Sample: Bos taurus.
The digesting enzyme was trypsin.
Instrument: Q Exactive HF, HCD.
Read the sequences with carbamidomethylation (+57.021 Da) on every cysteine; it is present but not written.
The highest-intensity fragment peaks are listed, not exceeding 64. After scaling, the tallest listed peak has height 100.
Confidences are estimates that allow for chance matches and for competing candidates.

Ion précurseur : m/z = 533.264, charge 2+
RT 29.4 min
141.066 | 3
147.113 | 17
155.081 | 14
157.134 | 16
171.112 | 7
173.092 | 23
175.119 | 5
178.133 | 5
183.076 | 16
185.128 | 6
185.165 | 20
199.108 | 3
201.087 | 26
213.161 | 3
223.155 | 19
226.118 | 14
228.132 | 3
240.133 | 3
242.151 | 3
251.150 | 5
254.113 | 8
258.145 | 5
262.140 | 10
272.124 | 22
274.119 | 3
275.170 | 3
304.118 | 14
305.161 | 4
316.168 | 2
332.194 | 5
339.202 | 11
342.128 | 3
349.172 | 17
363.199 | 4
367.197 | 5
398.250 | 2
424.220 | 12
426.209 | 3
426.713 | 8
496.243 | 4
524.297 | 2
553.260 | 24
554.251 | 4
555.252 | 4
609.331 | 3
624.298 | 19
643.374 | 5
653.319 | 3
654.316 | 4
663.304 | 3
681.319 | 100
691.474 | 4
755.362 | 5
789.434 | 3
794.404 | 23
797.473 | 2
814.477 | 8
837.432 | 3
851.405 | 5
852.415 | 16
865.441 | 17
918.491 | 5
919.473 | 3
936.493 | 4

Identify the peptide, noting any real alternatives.
EAALGAGFSDK
Confidence: very strong
Alternatives: none

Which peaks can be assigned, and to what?
147.113 -> y1, 157.134 -> int. AL-CO, 171.112 -> int. LG, 173.092 -> a2, 183.076 -> b2-H2O, 185.128 -> int. AL, 201.087 -> b2, 242.151 -> int. ALG, 254.113 -> b3-H2O, 262.140 -> y2, 272.124 -> b3, 349.172 -> y3, 367.197 -> b4-H2O, 424.220 -> b5-H2O, 496.243 -> y4, 553.260 -> y5, 624.298 -> y6, 663.304 -> y7-H2O, 681.319 -> y7, 794.404 -> y8, 865.441 -> y9

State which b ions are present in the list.
b2 and b3.

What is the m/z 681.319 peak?
At m/z 681.319: y7, corresponding to the last 7 residues (GAGFSDK), charge 1+.

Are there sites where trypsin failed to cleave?
None present.